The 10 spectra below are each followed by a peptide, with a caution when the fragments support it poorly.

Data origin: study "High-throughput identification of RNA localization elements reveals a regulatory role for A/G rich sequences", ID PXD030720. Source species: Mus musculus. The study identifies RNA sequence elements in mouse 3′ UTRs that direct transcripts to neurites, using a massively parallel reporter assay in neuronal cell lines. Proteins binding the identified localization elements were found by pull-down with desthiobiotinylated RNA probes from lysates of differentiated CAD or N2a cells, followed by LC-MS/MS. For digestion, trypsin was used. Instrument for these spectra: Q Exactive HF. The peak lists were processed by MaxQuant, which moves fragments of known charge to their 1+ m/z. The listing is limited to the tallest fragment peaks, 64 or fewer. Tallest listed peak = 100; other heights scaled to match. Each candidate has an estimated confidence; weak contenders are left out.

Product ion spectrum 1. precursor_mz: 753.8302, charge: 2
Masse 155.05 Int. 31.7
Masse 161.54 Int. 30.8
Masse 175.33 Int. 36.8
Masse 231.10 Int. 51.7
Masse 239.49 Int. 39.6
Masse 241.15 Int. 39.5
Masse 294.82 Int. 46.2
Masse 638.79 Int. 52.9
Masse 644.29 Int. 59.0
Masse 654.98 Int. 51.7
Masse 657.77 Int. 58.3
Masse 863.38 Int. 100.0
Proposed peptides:
* TESPTQPSDTDKNS	low, 60%
* none of these	low, 40%
Peaks accounted for:
| m/z | ion |
|---|---|
| 231.10 | b2 |
| 638.79 | y12++ |
| 644.29 | b6 |
| 863.38 | y8 |

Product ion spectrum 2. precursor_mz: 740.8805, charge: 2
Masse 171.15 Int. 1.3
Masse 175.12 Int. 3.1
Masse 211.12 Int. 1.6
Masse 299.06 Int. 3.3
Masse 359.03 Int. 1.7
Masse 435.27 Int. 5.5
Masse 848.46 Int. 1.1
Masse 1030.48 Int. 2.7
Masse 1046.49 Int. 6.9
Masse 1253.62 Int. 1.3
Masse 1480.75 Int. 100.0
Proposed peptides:
* ARFEELNADLFR	high, 90%
Molecular formula: C66H101N19O20 | Intensity explained: 93% | Residues whose order the peaks leave open: A1-R2, F3-E5, L6-D9, L10-F11
Peaks accounted for:
| m/z | ion |
|---|---|
| 175.12 | y1 |
| 211.12 | b2-NH3 |
| 435.27 | y3 |
| 848.46 | y7 |
| 1046.49 | b9 |
| 1253.62 | y10 |
| 1480.75 | prec |

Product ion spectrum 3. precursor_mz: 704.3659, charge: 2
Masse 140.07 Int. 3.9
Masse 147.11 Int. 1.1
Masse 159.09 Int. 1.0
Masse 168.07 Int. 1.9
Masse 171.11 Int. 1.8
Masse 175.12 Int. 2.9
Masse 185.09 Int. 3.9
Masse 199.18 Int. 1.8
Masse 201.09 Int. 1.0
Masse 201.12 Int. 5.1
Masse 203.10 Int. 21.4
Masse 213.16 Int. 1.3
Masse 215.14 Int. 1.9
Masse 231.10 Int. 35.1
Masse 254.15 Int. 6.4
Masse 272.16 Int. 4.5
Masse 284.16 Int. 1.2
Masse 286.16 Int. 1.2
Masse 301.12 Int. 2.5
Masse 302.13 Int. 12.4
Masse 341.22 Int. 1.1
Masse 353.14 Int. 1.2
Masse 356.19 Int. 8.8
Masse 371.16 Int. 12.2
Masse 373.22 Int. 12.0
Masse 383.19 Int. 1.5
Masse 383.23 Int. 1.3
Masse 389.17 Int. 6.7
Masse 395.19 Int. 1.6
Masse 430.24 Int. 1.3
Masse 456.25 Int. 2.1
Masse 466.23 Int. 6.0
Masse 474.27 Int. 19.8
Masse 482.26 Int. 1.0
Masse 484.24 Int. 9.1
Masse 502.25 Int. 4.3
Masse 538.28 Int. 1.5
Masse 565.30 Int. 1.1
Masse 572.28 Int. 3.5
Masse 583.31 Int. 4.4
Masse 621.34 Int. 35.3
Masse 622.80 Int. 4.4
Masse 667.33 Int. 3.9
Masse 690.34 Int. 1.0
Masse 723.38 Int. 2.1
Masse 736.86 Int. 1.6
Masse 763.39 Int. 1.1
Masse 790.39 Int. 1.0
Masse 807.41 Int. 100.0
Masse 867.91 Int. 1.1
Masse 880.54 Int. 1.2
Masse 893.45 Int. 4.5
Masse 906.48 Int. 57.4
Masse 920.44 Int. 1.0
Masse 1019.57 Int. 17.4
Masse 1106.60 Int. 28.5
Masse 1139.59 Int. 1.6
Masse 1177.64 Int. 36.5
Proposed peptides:
* TEASLVWFTPTR	very high, 99%
Molecular formula: C65H98N16O19 | Intensity explained: 87% | Residues whose order the peaks leave open: T1-E2, P10-T11
Peaks accounted for:
| m/z | ion |
|---|---|
| 159.09 | imm W |
| 175.12 | y1 |
| 201.09 | int EA |
| 201.12 | int SL |
| 203.10 | a2 |
| 213.16 | int LV |
| 231.10 | b2 |
| 254.15 | int ASL-H2O |
| 272.16 | int ASL |
| 286.16 | int VW |
| 302.13 | b3 |
| 356.19 | y3-NH3 |
| 371.16 | b4-H2O |
| 373.22 | y3 |
| 389.17 | b4 |
| 474.27 | y4 |
| 484.24 | b5-H2O |
| 502.25 | b5 |
| 583.31 | b6-H2O |
| 621.34 | y5 |
| 790.39 | y6-NH3 |
| 807.41 | y6 |
| 906.48 | y7 |
| 1019.57 | y8 |
| 1106.60 | y9 |
| 1177.64 | y10 |

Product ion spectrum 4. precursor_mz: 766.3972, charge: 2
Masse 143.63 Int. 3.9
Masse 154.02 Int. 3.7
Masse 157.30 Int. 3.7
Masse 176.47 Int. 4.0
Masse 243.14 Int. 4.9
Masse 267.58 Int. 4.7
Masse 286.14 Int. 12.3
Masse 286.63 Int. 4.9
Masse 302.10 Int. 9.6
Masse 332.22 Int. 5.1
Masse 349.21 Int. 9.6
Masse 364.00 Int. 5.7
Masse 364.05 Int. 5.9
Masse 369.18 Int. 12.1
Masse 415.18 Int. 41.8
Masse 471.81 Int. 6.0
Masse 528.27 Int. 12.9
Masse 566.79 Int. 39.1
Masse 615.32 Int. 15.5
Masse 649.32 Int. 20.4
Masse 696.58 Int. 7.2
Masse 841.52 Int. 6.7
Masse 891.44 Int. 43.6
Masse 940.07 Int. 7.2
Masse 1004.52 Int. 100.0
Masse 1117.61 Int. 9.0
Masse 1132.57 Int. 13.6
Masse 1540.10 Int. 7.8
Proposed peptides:
* IGDEILEINGETTK	high, 90%
Molecular formula: C65H110N16O26 | Intensity explained: 66% | Residues whose order the peaks leave open: I1-D3, E7-I8, N9-E11, T12-K14
Peaks accounted for:
| m/z | ion |
|---|---|
| 243.14 | int EI |
| 286.14 | b3 |
| 302.10 | int GDE |
| 349.21 | y3 |
| 415.18 | b4 |
| 528.27 | b5 |
| 615.32 | y11-NH3++ |
| 649.32 | y6 |
| 891.44 | y8 |
| 1004.52 | y9 |
| 1117.61 | y10 |

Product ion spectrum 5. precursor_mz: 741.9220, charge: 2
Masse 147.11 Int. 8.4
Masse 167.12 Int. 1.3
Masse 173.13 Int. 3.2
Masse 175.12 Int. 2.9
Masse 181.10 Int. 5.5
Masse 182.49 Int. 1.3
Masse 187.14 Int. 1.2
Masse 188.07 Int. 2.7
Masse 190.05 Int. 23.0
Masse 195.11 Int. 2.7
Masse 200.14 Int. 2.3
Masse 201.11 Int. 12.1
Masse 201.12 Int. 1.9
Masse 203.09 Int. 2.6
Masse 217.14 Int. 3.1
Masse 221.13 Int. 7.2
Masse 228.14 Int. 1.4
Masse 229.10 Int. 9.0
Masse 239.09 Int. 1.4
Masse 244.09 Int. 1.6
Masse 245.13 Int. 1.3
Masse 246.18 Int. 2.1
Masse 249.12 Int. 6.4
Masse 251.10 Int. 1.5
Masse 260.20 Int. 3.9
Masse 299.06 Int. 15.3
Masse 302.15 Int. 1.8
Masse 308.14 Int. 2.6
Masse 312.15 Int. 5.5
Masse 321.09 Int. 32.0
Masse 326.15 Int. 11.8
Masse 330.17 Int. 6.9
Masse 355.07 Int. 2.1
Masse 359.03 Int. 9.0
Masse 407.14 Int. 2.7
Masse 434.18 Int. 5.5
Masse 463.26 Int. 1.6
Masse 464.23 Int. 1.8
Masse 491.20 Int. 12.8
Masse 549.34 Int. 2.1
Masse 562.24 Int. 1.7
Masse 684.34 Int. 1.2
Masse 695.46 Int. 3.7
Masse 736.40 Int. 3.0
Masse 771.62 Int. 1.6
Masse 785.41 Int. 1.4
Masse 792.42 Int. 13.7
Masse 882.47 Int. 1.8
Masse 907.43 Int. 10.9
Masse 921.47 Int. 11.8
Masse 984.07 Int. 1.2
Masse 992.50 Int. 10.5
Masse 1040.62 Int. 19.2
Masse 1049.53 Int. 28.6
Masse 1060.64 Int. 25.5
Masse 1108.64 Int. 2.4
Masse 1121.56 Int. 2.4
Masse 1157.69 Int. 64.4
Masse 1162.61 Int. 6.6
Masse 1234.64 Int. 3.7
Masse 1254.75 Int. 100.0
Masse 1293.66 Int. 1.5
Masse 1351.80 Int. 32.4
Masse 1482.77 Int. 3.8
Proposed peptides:
* MPPPPGFSTVVLLK	high, 90%
Molecular formula: C71H115N15O17S | Intensity explained: 48% | Residues whose order the peaks leave open: P5-L12
Peaks accounted for:
| m/z | ion |
|---|---|
| 147.11 | y1 |
| 167.12 | int PP-CO |
| 173.13 | int TV-CO |
| 195.11 | int PP |
| 201.11 | a2 |
| 201.12 | int TV |
| 229.10 | b2 |
| 260.20 | y2 |
| 308.14 | b3-H2O |
| 326.15 | b3 |
| 1060.64 | y10 |
| 1157.69 | y11 |
| 1254.75 | y12 |
| 1351.80 | y13 |

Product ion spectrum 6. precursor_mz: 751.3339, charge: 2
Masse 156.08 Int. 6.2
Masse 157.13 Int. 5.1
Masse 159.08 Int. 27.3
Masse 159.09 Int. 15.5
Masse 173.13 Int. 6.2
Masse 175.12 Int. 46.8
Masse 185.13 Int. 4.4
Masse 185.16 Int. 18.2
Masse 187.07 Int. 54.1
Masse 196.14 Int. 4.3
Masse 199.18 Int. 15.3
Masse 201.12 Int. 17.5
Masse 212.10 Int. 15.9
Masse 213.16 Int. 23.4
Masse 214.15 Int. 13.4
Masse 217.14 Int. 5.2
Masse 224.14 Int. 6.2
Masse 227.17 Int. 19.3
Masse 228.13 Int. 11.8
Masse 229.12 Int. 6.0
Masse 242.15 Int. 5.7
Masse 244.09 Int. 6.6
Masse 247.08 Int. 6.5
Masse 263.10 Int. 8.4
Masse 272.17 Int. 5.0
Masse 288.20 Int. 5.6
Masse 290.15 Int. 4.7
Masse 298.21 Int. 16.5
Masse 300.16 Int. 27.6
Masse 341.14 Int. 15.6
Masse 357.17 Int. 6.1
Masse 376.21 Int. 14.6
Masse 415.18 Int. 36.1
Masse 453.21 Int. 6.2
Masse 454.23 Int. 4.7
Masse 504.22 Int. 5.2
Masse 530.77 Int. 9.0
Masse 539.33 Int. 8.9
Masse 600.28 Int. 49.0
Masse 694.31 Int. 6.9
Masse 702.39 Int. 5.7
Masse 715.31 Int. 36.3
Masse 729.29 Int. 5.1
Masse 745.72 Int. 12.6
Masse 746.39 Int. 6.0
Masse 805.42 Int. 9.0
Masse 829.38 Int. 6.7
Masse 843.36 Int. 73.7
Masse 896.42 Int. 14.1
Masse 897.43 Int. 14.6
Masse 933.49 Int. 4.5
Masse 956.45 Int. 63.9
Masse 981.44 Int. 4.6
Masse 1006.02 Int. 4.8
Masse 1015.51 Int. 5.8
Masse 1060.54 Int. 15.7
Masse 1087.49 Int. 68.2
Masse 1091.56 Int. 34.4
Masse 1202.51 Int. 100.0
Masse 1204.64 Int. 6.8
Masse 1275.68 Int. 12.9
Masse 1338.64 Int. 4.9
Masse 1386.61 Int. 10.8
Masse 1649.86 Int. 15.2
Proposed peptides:
* DALDMLQDFYDR	very high, 99%
Molecular formula: C65H96N16O23S | Intensity explained: 61% | Residues whose order the peaks leave open: D1-A2
Peaks accounted for:
| m/z | ion |
|---|---|
| 157.13 | int AL-CO |
| 159.08 | a2 |
| 175.12 | y1 |
| 185.13 | int AL |
| 187.07 | b2 |
| 201.12 | int LD-CO |
| 214.15 | int LQ-CO |
| 229.12 | int LD |
| 242.15 | int LQ |
| 244.09 | int QD |
| 247.08 | int DM |
| 263.10 | int DF |
| 290.15 | y2 |
| 300.16 | b3 |
| 357.17 | int LQD |
| 415.18 | b4 |
| 453.21 | y3 |
| 600.28 | y4 |
| 715.31 | y5 |
| 843.36 | y6 |
| 956.45 | y7 |
| 1087.49 | y8 |
| 1202.51 | y9 |

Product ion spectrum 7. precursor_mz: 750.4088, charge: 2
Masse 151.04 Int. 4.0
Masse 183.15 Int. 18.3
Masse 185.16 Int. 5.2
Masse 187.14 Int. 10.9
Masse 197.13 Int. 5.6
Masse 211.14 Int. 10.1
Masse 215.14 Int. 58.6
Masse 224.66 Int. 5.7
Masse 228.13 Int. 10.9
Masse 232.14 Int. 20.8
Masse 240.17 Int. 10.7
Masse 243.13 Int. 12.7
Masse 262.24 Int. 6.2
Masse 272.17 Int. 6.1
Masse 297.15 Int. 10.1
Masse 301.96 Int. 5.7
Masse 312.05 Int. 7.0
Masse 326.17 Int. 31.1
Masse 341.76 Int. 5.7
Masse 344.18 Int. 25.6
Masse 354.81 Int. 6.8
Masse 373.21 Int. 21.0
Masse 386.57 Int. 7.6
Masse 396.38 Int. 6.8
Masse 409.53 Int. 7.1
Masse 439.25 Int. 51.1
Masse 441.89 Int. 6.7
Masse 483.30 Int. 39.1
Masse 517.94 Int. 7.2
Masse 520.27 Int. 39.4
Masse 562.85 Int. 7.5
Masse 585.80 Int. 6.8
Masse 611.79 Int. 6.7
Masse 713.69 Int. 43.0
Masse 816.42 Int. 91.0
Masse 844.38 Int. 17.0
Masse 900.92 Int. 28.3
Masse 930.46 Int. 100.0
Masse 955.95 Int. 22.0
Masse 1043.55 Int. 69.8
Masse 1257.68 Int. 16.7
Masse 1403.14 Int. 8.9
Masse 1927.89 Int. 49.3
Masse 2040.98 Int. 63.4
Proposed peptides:
* EITIINPAQFPEK	very high, 99%
Molecular formula: C69H110N16O21 | Intensity explained: 54% | Residues whose order the peaks leave open: E1-I2, P7-Q9, P11-K13
Peaks accounted for:
| m/z | ion |
|---|---|
| 215.14 | a2 |
| 228.13 | int IN |
| 243.13 | b2 |
| 297.15 | int PAQ |
| 326.17 | b3-H2O |
| 344.18 | b3 |
| 373.21 | y3 |
| 439.25 | b4-H2O |
| 520.27 | y4 |
| 816.42 | y7 |
| 930.46 | y8 |
| 1043.55 | y9 |
| 1257.68 | y11 |

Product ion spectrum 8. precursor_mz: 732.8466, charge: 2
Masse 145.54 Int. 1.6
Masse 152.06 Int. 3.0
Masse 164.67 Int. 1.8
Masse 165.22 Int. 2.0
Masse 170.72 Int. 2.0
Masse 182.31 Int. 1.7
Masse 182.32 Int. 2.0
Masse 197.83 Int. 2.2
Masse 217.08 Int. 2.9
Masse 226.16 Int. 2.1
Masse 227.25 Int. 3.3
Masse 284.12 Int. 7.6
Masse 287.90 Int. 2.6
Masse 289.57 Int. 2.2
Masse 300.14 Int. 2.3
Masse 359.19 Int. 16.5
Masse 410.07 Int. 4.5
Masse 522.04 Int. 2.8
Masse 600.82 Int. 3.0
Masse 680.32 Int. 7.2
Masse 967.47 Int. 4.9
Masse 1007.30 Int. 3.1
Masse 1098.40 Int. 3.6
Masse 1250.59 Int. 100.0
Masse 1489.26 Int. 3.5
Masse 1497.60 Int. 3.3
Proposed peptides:
* VDPGETSVGTYPDK	high, 90%
Molecular formula: C63H97N15O25 | Intensity explained: 71% | Residues whose order the peaks leave open: V1-D2, P3-E5, T6-V8, G9-Y11, P12-K14
Peaks accounted for:
| m/z | ion |
|---|---|
| 284.12 | int PGE |
| 359.19 | y3 |
| 680.32 | y6 |
| 967.47 | y9 |
| 1250.59 | y12 |

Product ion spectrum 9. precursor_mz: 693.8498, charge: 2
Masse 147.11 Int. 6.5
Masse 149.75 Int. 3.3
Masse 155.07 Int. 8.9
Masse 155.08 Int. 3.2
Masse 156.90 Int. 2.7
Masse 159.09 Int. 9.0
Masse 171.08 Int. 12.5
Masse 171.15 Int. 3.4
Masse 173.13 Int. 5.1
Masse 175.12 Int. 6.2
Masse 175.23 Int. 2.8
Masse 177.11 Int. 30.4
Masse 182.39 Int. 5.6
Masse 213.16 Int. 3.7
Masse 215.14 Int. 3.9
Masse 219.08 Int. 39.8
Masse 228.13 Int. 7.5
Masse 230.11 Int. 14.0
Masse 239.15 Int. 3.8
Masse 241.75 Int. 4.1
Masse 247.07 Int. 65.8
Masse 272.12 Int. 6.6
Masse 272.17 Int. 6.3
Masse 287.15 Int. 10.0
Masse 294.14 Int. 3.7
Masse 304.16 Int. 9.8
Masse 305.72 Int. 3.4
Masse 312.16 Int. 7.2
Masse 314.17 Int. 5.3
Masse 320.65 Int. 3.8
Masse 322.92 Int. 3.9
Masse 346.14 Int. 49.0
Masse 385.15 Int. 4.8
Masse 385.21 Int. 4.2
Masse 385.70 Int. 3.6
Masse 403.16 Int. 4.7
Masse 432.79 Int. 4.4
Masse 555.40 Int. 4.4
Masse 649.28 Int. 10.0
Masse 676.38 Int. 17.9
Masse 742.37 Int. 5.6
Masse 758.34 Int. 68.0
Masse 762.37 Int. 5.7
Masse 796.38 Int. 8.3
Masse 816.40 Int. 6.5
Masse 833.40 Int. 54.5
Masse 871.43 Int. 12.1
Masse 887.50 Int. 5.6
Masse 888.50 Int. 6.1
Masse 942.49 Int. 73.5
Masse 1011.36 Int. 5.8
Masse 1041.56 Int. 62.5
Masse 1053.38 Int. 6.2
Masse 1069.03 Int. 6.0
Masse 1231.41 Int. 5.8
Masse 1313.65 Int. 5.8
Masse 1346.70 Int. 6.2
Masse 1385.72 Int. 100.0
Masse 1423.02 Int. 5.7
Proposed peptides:
* DMVVSLSHELEK	high, 90%
Molecular formula: C59H99N15O21S | Intensity explained: 35% | Residues whose order the peaks leave open: D1-M2, S5-L6, S7-E11
Peaks accounted for:
| m/z | ion |
|---|---|
| 147.11 | y1 |
| 219.08 | a2 |
| 247.07 | b2 |
| 346.14 | b3 |
| 742.37 | y6 |
| 942.49 | y8 |
| 1041.56 | y9 |

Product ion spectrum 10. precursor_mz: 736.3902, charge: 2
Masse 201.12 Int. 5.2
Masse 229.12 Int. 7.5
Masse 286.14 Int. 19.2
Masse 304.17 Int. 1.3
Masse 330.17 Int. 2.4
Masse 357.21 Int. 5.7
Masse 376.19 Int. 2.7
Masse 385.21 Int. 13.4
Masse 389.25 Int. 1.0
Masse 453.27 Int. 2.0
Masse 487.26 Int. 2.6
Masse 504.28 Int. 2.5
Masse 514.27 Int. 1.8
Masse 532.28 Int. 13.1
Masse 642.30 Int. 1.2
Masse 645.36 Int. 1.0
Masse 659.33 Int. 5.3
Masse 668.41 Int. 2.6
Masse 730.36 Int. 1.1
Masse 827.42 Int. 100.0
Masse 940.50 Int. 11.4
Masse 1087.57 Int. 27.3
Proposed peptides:
* DLGVFIPAPMAQGR	very high, 99%
Molecular formula: C66H106N18O18S | Intensity explained: 94% | Residues whose order the peaks leave open: D1-L2, P9-R14
Peaks accounted for:
| m/z | ion |
|---|---|
| 201.12 | a2 |
| 229.12 | b2 |
| 286.14 | b3 |
| 304.17 | int GVF |
| 357.21 | a4 |
| 385.21 | b4 |
| 504.28 | a5 |
| 514.27 | b5-H2O |
| 532.28 | b5 |
| 642.30 | y6-NH3 |
| 645.36 | b6 |
| 659.33 | y6 |
| 730.36 | y7 |
| 827.42 | y8 |
| 940.50 | y9 |
| 1087.57 | y10 |